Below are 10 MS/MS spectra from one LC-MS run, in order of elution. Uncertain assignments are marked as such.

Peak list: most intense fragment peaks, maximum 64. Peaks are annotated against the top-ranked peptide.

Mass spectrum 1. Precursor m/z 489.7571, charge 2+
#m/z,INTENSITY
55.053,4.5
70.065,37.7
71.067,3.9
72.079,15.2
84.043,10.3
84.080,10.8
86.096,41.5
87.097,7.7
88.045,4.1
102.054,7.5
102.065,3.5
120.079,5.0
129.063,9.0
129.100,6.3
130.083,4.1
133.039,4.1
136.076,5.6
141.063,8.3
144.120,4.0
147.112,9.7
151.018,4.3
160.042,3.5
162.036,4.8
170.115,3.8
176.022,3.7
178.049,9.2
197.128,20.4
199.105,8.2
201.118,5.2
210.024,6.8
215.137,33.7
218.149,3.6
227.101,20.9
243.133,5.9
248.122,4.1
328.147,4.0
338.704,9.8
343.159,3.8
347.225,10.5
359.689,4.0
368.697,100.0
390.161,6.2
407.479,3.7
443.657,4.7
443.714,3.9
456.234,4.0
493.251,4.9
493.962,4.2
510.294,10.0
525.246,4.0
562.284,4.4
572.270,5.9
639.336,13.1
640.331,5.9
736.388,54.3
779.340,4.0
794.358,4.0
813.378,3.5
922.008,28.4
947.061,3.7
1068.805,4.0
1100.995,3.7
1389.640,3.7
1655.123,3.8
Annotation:
  147.112 y1
  347.225 y3
  510.294 y4
  639.336 y5
  736.388 y6
  368.697 y6++
  243.133 b2
  359.689 y6-H2O++
  102.054 a1
  215.137 a2
  199.105 int. PE-CO
  227.101 int. PE
  70.065 immonium P
  72.079 immonium V
  84.043 immonium E-H2O
  84.080 immonium K-NH3
  86.096 immonium L/I
  136.076 immonium Y
Likeliest peptide: ELPEYTVK
Reliability: more likely than not, 75%

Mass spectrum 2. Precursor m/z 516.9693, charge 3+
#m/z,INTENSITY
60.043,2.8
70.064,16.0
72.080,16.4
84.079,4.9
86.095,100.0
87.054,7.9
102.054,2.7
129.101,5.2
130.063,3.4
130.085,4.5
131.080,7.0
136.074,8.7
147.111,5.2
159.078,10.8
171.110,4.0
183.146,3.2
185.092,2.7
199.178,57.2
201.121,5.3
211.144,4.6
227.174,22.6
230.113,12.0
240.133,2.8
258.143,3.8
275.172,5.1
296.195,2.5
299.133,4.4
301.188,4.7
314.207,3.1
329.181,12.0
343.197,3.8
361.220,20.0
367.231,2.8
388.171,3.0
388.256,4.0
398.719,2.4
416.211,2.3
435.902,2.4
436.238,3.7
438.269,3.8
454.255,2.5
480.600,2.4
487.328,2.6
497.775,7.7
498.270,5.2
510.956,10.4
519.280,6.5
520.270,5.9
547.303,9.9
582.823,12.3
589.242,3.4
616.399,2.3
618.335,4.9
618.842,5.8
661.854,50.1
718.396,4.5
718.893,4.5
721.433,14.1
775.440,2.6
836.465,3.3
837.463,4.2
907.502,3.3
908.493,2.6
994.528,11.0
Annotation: nothing assigned
Likeliest peptide: none found

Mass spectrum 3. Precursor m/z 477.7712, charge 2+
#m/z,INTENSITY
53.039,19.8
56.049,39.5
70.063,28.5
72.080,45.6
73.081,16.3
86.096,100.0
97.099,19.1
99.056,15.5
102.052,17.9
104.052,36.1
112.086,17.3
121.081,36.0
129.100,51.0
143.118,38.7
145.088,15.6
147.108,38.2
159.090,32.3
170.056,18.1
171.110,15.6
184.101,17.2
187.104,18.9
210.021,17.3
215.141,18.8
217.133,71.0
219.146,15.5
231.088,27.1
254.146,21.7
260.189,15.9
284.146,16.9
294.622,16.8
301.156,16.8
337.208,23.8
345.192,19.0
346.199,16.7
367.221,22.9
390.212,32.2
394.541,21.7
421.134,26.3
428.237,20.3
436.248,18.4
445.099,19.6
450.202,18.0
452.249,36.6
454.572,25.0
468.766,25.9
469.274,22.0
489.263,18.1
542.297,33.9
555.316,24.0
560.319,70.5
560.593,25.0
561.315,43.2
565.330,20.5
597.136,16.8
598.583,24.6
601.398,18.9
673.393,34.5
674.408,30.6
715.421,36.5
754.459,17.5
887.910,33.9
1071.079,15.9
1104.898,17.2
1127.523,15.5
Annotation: nothing assigned
Likeliest peptide: unassigned

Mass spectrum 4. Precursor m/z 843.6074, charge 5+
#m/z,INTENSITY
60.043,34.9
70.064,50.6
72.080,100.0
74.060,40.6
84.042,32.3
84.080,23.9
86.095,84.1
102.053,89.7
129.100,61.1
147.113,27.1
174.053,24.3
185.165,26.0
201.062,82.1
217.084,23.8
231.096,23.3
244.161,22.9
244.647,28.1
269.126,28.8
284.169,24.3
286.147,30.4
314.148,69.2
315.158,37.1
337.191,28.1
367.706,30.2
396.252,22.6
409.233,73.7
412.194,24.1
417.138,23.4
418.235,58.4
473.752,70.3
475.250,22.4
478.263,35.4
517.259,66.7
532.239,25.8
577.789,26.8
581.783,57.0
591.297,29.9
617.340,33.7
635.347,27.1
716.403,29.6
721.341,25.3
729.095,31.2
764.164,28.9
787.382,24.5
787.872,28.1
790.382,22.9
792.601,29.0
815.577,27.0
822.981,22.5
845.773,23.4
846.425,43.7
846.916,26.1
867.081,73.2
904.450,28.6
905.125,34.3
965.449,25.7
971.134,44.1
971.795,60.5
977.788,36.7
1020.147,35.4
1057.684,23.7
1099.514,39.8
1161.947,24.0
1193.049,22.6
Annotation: nothing assigned
Likeliest peptide: no confident match

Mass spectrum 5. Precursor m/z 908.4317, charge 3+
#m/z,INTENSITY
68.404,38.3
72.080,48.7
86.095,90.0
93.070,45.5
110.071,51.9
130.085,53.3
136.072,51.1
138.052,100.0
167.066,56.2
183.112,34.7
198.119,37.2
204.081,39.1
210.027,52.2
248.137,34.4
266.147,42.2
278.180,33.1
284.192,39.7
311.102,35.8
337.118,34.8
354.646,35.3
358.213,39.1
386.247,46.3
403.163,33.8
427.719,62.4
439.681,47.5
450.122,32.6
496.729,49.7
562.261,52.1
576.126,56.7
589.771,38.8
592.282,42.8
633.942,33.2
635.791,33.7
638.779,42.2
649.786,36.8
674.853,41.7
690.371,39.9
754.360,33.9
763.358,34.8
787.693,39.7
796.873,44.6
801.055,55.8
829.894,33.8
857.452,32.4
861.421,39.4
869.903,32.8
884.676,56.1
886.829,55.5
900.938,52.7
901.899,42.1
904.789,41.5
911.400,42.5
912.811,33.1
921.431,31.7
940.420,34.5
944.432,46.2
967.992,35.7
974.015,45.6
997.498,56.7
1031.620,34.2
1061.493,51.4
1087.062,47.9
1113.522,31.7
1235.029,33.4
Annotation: nothing assigned
Likeliest peptide: unknown

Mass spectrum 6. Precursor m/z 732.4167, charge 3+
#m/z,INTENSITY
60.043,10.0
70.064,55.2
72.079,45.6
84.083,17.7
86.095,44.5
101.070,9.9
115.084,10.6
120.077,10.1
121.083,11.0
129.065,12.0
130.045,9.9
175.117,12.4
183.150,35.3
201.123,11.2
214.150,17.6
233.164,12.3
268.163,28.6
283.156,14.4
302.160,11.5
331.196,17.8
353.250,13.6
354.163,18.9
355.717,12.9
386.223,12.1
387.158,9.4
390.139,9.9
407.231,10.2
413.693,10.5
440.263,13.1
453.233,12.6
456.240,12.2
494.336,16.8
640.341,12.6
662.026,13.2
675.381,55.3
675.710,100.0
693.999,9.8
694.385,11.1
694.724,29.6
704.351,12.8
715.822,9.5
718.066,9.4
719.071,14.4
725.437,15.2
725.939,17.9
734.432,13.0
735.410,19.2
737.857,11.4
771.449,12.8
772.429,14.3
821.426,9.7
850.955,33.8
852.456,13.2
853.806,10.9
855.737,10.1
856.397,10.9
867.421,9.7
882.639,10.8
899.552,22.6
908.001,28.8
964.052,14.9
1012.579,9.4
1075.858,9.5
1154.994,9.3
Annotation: nothing assigned
Likeliest peptide: not identified

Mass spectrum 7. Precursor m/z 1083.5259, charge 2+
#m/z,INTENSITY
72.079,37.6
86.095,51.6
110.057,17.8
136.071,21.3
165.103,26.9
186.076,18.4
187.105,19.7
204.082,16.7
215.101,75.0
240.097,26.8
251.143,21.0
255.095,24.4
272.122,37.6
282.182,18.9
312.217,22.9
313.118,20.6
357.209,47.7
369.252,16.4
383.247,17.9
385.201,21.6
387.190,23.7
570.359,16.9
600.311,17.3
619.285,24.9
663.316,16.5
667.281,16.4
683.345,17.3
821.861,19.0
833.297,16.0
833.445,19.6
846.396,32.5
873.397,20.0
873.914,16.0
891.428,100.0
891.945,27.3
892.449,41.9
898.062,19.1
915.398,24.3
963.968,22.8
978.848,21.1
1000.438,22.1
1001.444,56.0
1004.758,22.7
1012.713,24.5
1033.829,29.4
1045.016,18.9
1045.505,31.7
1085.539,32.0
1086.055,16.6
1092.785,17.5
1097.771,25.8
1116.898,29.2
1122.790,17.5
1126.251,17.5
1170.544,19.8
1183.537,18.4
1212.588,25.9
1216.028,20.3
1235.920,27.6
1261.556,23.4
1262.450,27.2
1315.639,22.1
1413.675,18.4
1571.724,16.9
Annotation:
  1000.438 y9
  1212.588 y11
  1571.724 y14
  891.428 y16++
  215.101 b2
  272.122 b3
  187.105 a2
  683.345 int. PLC[+57.0215]QAL
  72.079 immonium V
  86.095 immonium L/I
Likeliest peptide: DVGLPLC[+57.0215]QALVEAQNGNPDR
Reliability: highly likely, 90%
Explained intensity: 24%
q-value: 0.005

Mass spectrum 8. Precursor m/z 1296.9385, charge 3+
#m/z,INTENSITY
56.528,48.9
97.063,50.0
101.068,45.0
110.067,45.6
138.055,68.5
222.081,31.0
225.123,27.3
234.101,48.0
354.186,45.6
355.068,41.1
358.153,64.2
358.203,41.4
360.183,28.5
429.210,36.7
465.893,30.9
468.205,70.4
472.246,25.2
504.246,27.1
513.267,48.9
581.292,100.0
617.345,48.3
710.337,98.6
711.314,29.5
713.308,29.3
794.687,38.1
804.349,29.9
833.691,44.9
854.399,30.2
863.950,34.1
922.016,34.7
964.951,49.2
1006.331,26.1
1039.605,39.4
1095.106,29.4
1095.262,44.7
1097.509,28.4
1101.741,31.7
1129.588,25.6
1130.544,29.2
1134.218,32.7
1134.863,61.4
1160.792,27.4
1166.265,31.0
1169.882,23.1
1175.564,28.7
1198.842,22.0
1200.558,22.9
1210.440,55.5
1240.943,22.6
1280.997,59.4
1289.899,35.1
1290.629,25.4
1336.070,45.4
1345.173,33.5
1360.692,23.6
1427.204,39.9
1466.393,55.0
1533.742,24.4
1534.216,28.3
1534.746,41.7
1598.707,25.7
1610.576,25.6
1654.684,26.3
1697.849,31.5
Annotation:
  1533.742 y29++
  225.123 b2
  468.205 b4
  581.292 b5
  710.337 b6
Likeliest peptide: [-17.0265]-QIQDLEIPSVEVDPC[+57.0215]GDAQAAAEGAVLGLYEYDELK
Reliability: about even, 60%

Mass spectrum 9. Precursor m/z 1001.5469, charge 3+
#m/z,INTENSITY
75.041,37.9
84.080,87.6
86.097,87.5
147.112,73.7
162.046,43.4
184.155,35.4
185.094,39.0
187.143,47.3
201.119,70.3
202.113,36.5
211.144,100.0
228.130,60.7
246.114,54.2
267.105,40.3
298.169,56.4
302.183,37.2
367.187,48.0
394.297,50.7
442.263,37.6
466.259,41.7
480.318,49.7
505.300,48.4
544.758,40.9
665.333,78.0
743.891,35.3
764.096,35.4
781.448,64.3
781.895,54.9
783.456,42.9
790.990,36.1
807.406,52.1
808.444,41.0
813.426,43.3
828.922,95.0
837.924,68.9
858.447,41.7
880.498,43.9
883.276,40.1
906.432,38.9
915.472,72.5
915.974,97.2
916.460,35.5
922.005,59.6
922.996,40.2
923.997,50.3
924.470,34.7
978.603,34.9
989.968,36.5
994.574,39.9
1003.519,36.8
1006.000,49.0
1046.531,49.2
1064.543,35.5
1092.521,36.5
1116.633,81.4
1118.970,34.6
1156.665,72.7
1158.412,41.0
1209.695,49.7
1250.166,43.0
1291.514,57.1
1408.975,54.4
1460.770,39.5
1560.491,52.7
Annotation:
  147.112 y1
  781.448 y7
  880.498 y8
  1156.665 y10
  1460.770 b14
  923.997 b18++
  1209.695 y11-H2O
  665.333 b13-H2O++
  915.472 b18-NH3++
  84.080 immonium K-NH3
  86.097 immonium L/I
  915.974 b18-NH3++ isotope
Likeliest peptide: VIHSELQGGNQSPITLTAYIVTSLLGYK
Reliability: about even, 60%

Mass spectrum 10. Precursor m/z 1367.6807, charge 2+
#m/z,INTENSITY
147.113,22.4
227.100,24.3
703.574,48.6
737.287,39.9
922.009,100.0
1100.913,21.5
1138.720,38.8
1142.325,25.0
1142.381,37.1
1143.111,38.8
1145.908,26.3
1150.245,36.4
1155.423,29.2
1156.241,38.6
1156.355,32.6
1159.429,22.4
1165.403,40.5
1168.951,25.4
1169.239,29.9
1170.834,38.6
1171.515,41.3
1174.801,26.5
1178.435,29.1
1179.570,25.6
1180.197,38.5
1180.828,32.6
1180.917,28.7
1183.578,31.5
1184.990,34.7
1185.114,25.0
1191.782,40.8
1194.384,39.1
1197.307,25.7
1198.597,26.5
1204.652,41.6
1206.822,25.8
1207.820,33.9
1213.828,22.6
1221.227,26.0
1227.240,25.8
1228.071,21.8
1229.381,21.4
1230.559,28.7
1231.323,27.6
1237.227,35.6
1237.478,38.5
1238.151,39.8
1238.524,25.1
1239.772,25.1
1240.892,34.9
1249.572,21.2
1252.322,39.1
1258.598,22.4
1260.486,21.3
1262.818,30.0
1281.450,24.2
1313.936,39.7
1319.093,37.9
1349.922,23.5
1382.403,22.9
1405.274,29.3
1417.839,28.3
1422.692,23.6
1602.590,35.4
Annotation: nothing assigned
Likeliest peptide: not identified

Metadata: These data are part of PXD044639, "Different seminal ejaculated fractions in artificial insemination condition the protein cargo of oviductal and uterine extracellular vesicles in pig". Sample species: Sus scrofa domesticus. Protease: trypsin. Fragmentation was carried out by CID.